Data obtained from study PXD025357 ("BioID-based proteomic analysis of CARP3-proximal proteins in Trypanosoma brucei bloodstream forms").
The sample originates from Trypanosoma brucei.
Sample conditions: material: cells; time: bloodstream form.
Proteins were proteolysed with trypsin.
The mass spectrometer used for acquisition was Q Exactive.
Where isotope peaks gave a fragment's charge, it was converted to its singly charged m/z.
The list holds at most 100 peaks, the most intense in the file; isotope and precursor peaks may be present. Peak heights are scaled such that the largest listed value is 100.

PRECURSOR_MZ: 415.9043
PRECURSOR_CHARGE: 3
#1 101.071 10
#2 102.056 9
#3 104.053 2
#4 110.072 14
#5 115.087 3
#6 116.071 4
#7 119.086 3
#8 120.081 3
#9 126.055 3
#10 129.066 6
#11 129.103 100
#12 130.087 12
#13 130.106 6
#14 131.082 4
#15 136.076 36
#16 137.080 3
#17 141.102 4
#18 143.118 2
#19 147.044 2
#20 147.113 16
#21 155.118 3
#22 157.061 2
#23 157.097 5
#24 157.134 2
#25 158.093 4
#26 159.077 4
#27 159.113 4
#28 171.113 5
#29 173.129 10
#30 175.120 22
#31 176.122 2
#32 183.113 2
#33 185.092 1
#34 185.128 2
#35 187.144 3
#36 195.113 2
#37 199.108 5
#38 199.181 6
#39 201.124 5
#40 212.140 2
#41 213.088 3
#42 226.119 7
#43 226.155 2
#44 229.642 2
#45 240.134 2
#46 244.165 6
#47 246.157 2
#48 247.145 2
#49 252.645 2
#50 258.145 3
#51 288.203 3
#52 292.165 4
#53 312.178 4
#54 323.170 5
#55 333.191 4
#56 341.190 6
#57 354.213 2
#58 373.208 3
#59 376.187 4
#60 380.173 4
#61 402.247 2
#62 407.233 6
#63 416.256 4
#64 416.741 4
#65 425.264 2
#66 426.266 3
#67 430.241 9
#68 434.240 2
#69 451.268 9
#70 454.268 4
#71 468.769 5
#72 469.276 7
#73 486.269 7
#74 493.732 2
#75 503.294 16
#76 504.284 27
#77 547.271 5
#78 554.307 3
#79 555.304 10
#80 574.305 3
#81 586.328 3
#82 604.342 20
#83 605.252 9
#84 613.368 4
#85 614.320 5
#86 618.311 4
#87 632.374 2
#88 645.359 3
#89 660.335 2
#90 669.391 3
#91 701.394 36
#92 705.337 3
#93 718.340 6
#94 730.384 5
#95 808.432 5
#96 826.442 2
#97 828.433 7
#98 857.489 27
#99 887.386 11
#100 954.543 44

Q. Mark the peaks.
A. y1-18 (129.103); y8 (954.543); Imm-Y (136.076); y4 (504.284); y7 (857.489); y1 (147.113); y1-17 (130.087); Imm-Q (101.071); int KPPQ (451.268); b4 (486.269); y1-18 isotope (130.106); y3 (407.233); b8^2+ (468.769); int PPQ (323.170); b5 (614.320); b2 (292.165); Imm-Y isotope (137.080); int PQK (354.213); y4^2+ (252.645); y5 (632.374); b3^2+ (195.113)

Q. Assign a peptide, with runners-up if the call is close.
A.
1) YKPPQKPPYK - high

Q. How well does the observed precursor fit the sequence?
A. The computed m/z is 415.9045; the error is therefore -0.5 ppm.

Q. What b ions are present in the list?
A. b2, b3, b4, b5 and b8.